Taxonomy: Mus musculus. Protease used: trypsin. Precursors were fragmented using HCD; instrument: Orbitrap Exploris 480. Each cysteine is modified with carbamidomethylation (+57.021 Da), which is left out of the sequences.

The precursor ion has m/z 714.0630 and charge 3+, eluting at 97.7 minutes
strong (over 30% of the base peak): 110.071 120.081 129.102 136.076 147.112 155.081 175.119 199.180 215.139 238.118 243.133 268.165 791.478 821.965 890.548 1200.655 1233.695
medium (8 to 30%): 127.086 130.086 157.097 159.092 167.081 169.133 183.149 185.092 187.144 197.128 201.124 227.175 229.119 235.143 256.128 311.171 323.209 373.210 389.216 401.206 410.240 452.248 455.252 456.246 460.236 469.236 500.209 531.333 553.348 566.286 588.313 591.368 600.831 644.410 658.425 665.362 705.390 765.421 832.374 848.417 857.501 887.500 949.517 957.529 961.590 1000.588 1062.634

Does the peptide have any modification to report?
None.

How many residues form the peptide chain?
21 amino acid residues.

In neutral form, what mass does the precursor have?
2139.167 Da, the result of (m/z minus 1.00728) times 3.

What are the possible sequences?
LEPSAPVNVGNTAVFLQAGKK
Conf.: confident, 99%

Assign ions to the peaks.
147.11 y1; 531.33 y5; 644.41 y6; 791.48 y7; 890.55 y8; 961.59 y9; 1062.63 y10; 1233.70 y12; 821.97 y16^2; 857.50 y17^2; 949.52 y19^2; 243.13 b2; 129.10 y1-H2O; 130.09 y1-NH3; 215.14 a2; 238.12 int. PSA-H2O; 256.13 int. PSA; 268.17 int. APV; 311.17 int. PVN; 389.22 int. FLQ; 410.24 int. PVNV; 452.25 int. PSAPV; 120.08 imm. F

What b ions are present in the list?
b2.